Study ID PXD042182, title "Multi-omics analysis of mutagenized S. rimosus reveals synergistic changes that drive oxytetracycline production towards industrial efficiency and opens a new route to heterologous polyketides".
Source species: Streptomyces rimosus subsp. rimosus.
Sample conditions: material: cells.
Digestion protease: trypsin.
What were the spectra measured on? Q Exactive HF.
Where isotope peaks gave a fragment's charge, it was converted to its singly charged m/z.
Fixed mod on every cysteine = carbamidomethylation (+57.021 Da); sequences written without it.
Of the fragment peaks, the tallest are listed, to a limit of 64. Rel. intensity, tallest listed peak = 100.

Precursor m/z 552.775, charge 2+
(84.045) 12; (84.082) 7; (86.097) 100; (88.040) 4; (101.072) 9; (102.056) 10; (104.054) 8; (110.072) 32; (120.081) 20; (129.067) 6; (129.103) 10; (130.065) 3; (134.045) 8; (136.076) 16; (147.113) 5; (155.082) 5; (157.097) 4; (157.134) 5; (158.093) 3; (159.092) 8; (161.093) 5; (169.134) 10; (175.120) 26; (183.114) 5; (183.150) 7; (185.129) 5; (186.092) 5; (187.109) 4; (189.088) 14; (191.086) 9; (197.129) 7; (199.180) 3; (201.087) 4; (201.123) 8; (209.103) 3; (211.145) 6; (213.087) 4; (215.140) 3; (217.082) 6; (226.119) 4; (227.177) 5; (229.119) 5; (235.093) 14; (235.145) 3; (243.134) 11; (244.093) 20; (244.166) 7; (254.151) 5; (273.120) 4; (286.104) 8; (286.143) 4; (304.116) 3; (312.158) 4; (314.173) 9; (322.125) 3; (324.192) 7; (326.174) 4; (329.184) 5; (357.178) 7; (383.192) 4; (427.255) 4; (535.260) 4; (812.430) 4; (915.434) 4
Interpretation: AGDLLEALSTD [firm]
Chemical formula: C46H77N11O20; Monoisotopic mass: 1103.5346 Da; Matched intensity: 40%; Protein's organism: Streptomyces rimosus; Neutral mass: 1103.535 Da; Residues whose order the peaks leave open: A1-G2, L5-L8
Peaks accounted for:
(84.045) 12 [imm. E-H2O]; (84.082) 7 [none]; (86.097) 100 [imm. L/I]; (88.040) 4 [imm. D]; (101.072) 9 [a2]; (102.056) 10 [imm. E]; (104.054) 8 [none]; (110.072) 32 [none]; (120.081) 20 [none]; (129.067) 6 [b2]; (129.103) 10 [none]; (130.065) 3 [none]; (134.045) 8 [y1]; (136.076) 16 [none]; (147.113) 5 [none]; (155.082) 5 [none]; (157.097) 4 [none]; (157.134) 5 [none]; (158.093) 3 [none]; (159.092) 8 [none]; (161.093) 5 [none]; (169.134) 10 [none]; (175.120) 26 [none]; (183.114) 5 [none]; (183.150) 7 [none]; (185.129) 5 [none]; (186.092) 5 [none]; (187.109) 4 [none]; (189.088) 14 [none]; (191.086) 9 [none]; (197.129) 7 [none]; (199.180) 3 [none]; (201.087) 4 [none]; (201.123) 8 [none]; (209.103) 3 [none]; (211.145) 6 [none]; (213.087) 4 [none]; (215.140) 3 [none]; (217.082) 6 [y2-H2O]; (226.119) 4 [none]; (227.177) 5 [none]; (229.119) 5 [none]; (235.093) 14 [y2]; (235.145) 3 [none]; (243.134) 11 [none]; (244.093) 20 [b3]; (244.166) 7 [none]; (254.151) 5 [none]; (273.120) 4 [none]; (286.104) 8 [none]; (286.143) 4 [internal-GDL]; (304.116) 3 [y3-H2O]; (312.158) 4 [none]; (314.173) 9 [internal-LEA]; (322.125) 3 [y3]; (324.192) 7 [none]; (326.174) 4 [none]; (329.184) 5 [a4]; (357.178) 7 [b4]; (383.192) 4 [none]; (427.255) 4 [internal-LLEA]; (535.260) 4 [none]; (812.430) 4 [none]; (915.434) 4 [none]